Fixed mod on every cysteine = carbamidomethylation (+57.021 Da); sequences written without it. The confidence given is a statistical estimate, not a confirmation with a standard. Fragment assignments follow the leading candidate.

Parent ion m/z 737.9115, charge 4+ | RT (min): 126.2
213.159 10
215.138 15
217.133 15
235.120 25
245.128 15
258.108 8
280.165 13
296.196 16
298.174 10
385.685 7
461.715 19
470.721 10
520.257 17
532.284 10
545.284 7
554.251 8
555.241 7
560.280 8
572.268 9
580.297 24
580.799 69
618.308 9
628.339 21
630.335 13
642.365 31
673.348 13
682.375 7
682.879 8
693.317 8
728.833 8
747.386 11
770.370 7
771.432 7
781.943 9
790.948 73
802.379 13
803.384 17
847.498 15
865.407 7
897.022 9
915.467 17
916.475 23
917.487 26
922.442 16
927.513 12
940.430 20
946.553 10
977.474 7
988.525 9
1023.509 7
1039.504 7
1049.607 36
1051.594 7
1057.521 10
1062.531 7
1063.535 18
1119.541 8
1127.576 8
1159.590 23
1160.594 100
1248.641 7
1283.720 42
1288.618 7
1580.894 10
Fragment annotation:
m/z 1049.607: y(10)
m/z 1283.720: y(12)
m/z 642.365: y(12)++
m/z 1580.894: y(15)
m/z 790.948: y(15)++
m/z 847.498: y(16)++
m/z 897.022: y(17)++
m/z 946.553: y(18)++
m/z 258.108: b(2)
m/z 572.268: b(5)
m/z 770.370: b(7)
m/z 1057.521: b(10)
m/z 781.943: y(15)-H2O++
m/z 554.251: b(5)-H2O
m/z 555.241: b(5)-NH3
m/z 940.430: b(9)-H2O
m/z 1039.504: b(10)-H2O
m/z 280.165: internal-IPS-H2O
m/z 298.174: internal-IPS
m/z 532.284: internal-PSIPH
Peptide candidates:
1. QEINSPTSTVVVIPSIPHPSLNHGLLAK (prob. 90%)
PTMs: none; Calculated mass: 2947.6131 Da; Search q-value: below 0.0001; Source protein: Neurobeachin (Nbea, Q9EPN1); Taxon: Mus musculus; Measured neutral mass: 2947.617 Da

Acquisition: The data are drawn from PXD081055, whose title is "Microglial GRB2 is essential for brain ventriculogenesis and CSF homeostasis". In terms of species, the sample is from Mus musculus. Experimental condition: material: whole brain; genotype: microglia-specific Grb2 knockout (Cx3cr1-Cre Grb2 fl/fl); health: hydrocephalus. Protein cleavage by trypsin. The instrument was Q Exactive Plus, and the fragmentation method was HCD.